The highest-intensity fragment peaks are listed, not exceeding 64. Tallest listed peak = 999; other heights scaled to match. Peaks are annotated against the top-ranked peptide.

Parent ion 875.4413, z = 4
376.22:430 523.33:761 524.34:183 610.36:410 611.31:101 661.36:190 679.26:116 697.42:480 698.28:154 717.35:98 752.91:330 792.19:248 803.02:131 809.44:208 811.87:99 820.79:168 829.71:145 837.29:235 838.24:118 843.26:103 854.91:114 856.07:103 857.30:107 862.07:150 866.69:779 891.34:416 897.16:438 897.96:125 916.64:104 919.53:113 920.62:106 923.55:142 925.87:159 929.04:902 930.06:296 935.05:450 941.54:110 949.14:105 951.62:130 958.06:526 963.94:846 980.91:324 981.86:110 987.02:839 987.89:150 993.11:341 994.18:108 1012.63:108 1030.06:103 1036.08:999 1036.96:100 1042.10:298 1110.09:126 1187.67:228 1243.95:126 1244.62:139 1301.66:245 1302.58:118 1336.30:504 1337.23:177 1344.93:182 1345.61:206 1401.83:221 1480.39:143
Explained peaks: 376.22 -> y1+ +K[TMT6plex] | 523.33 -> y2+ +F | 610.36 -> y3+ +S | 697.42 -> y4+ +S | 1012.63 -> y7+ +DSL | 941.54 -> y14++ | 717.35 -> b13++ | 752.91 -> b14++ +A | 809.44 -> b15++ +I | 1187.67 -> b21++ | 1243.95 -> b22++ +I | 1301.66 -> b23++ +D | 1345.61 -> b24++ +S | 897.16 -> b24+++ | 1401.83 -> b25++ +L | 935.05 -> b25+++ | 963.94 -> b26+++ +S | 993.11 -> b27+++ +S | 1042.10 -> b28+++ +F | 1336.30 -> b24-H2O++ | 524.34 -> y2+ iso1 | 611.31 -> y3+ iso1 | 698.28 -> y4+ iso1
Proposed peptides:
1. VGVVQYSHEGTFEAIQLDDERIDSLSSFK[TMT6plex] 99%
Mods: a TMT 6/10/11-plex tag on K29
Formula: C152[13C]4H241N38[15N]O52
Calculated monoisotopic mass: 3497.7517 Da
Mass error: -4.5 ppm
Backbone bonds with an ion: 11 of 28
Protein: Collagen alpha-2(VI) chain (COL6A2, P12110)
Location: 660-688
Taxon: Homo sapiens
Neutral mass: 3497.736 Da
Order taken from the database: V1-E13, Q16-R21

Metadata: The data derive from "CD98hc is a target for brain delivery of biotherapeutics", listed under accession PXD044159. Source organism: Homo sapiens. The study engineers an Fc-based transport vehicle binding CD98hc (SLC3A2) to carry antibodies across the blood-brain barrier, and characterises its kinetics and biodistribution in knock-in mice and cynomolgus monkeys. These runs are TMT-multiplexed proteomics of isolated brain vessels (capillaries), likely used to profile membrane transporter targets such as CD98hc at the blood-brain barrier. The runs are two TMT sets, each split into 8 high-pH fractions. Brain capillaries lysed in DDM buffer, sonicated, reduced/alkylated, TCA-precipitated, LysC/trypsin digested, TMT 10-plex labelled, pooled, high-pH reversed-phase fractionated into 8 fractions; LC-MS2/MS3 on Orbitrap Fusion. Peptides were produced with trypsin as the protease. Run on Orbitrap Fusion, fragmented with CID. MS2 resolution: low (0.5 m/z tolerance).